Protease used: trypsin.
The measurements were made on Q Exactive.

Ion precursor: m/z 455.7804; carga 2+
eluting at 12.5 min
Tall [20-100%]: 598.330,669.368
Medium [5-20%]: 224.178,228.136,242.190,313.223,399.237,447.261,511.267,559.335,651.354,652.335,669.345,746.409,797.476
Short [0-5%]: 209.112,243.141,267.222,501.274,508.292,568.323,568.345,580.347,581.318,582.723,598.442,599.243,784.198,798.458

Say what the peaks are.
224.178  b2-H2O
228.136  int NL
242.190  b2
313.223  b3
399.237  y7^2+
447.261  prec-NH3^2+
598.330  y5
651.354  b6
652.335  y6-NH3
669.368  y6
797.476  y7

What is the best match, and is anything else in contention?
IKASHNLK
Match confidence: probable, 95%

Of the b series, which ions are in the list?
b2, b3 and b6.

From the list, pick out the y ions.
y5, y6 and y7.

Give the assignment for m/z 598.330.
At m/z 598.330 the ion is y5, which denotes the last 5 residues (SHNLK), charge 1+.

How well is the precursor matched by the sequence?
Expected m/z 455.7771; deviation +7.3 ppm.